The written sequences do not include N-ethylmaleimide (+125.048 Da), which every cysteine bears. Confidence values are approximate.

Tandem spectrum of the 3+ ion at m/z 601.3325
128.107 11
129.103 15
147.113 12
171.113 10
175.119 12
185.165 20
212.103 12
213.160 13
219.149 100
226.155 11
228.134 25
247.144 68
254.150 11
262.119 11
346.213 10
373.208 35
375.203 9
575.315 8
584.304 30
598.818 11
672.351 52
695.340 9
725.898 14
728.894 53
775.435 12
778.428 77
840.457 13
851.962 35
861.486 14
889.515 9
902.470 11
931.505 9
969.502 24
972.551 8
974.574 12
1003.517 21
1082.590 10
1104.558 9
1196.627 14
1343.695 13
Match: VFVIFNLEKQPNPEK - 0.99
Mods: none
Elemental formula: C85H132N20O23
Calculated mass: 1800.9774 Da
Error: -1.0 ppm
Share of listed intensity explained: 79%
Cleavages seen: 11 of 14
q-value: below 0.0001
Source protein: E3 ubiquitin-protein ligase hyd (hyd, P51592)
Taxon: Drosophila melanogaster
Peak assignments:
m/z 129.103: y1-18
m/z 147.113: y1
m/z 185.165: int. VI-28
m/z 212.103: int. PN
m/z 213.160: int. VI
m/z 219.149: a2
m/z 228.134: int. NL
m/z 247.144: b2
m/z 262.119: int. FN
m/z 346.213: b3
m/z 373.208: y3
m/z 375.203: int. IFN
m/z 584.304: y5
m/z 598.818: y10^2
m/z 672.351: y11^2
m/z 695.340: y6-17
m/z 728.894: y12^2
m/z 778.428: y13^2
m/z 840.457: y7
m/z 851.962: y14^2
m/z 969.502: y8
m/z 1082.590: y9
m/z 1196.627: y10
m/z 1343.695: y11

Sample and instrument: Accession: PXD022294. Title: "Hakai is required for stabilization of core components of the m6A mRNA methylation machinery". Organism(s): Drosophila melanogaster. The sample: strain: S2R+; material: cells; genotype: control knockdown (lacZ dsRNA). Digestion was done with trypsin. MS2 spectra: HCD, acquired on Q Exactive Plus.